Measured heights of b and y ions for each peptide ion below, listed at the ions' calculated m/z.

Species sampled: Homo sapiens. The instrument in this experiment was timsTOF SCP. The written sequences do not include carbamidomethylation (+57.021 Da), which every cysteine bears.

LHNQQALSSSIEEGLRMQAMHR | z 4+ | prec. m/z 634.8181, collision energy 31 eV
247.130	38	b(4)^2+
251.150	28	b(2)
311.159	100	b(5)^2+
312.178	11	y(2)
346.677	76	b(6)^2+
365.193	36	b(3)
403.219	25	b(7)^2+
443.218	22	y(3)
446.735	29	b(8)^2+
465.231	26	y(7)^2+
493.252	43	b(4)
514.255	29	y(4)
521.773	28	y(8)^2+
533.767	35	b(10)^2+
550.284	37	y(9)^2+
614.806	83	y(10)^2+
621.310	56	b(5)
642.314	17	y(5)
679.327	26	y(11)^2+
692.347	28	b(6)
719.352	35	b(13)^2+
735.869	17	y(12)^2+
773.355	23	y(6)
779.385	71	y(13)^2+
804.405	25	b(15)^2+
805.432	10	b(7)
822.901	45	y(14)^2+
866.417	50	y(15)^2+
892.464	40	b(8)
922.959	25	y(16)^2+
929.456	26	y(7)
958.477	24	y(17)^2+
1022.507	18	y(18)^2+
1066.528	24	b(10)

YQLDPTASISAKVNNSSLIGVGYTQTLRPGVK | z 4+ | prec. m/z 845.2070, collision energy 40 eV
292.129	100	b(2)
400.255	35	y(4)
405.213	8	b(3)
520.240	32	b(4)
610.343	56	y(11)^2+
659.878	35	y(12)^2+
669.441	17	y(6)
688.388	42	y(13)^2+
744.930	41	y(14)^2+
770.488	28	y(7)
789.378	15	b(7)
888.504	41	y(17)^2+
888.942	31	b(17)^2+
898.547	6	y(8)
989.494	34	b(9)
999.595	34	y(9)
1030.537	26	b(20)^2+
1219.679	6	y(11)

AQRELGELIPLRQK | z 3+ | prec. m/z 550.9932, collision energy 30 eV
200.103	7	b(2)
321.208	35	y(5)^2+
328.180	9	b(6)^2+
377.750	14	y(6)^2+
392.701	13	b(7)^2+
431.272	8	y(3)
449.243	9	b(8)^2+
485.247	8	b(4)
527.324	4	y(9)^2+
544.357	6	y(4)
598.331	5	b(5)
641.409	100	y(5)
648.388	1	y(11)^2+
655.352	11	b(6)
752.933	7	b(13)^2+
754.493	10	y(6)
784.395	10	b(7)
790.468	8	y(13)^2+
867.577	1	y(7)
897.479	16	b(8)
1010.563	4	b(9)

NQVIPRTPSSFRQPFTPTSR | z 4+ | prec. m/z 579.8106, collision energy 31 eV
243.109	72	b(2)
342.177	57	b(3)
363.199	58	y(3)
403.214	72	y(7)^2+
460.251	25	y(4)
545.294	56	y(9)^2+
561.299	61	y(5)
662.344	56	y(11)^2+
692.378	100	b(12)^2+
708.367	74	y(6)
754.386	91	y(13)^2+
756.408	61	b(13)^2+
804.910	59	y(14)^2+
804.934	38	b(14)^2+
805.420	38	y(7)
933.479	21	y(8)

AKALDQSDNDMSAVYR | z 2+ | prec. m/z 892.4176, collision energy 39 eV
338.182	56	y(2)
384.261	80	b(4)
499.287	50	b(5)
508.288	30	y(4)
595.320	66	y(5)
627.346	100	b(6)
714.378	60	b(7)
726.360	85	y(6)
955.430	51	y(8)
1058.475	56	b(10)
1070.457	52	y(9)

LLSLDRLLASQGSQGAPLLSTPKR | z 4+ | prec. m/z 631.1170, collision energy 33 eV
303.214	44	y(2)
400.267	87	y(3)
406.255	65	b(7)^2+
456.287	56	y(8)^2+
462.797	90	b(8)^2+
501.314	26	y(4)
584.346	62	y(11)^2+
588.346	55	y(5)
627.862	93	y(12)^2+
634.372	62	b(12)^2+
698.420	40	b(6)
701.430	31	y(6)
814.515	51	y(7)
911.567	100	y(8)
1039.626	29	y(10)

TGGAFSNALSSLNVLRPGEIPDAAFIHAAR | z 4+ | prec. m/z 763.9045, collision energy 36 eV
216.098	66	b(3)
227.630	88	y(4)^2+
287.135	80	b(4)
317.193	46	y(3)
357.706	32	y(6)^2+
428.743	54	y(8)^2+
434.203	58	b(5)
454.252	100	y(4)
521.235	9	b(6)
534.783	96	y(10)^2+
567.336	54	y(5)
591.325	99	y(11)^2+
635.278	60	b(7)
706.315	74	b(8)
714.405	26	y(6)
732.883	53	y(14)^2+
785.442	34	y(7)
819.400	54	b(9)
843.452	48	b(17)^2+
856.479	24	y(8)
867.476	80	y(16)^2+
917.010	24	y(17)^2+
971.506	30	y(9)
974.032	81	y(18)^2+
993.026	97	b(20)^2+
1068.558	42	y(10)
1074.090	98	y(20)^2+
1117.606	90	y(21)^2+
1174.148	69	y(22)^2+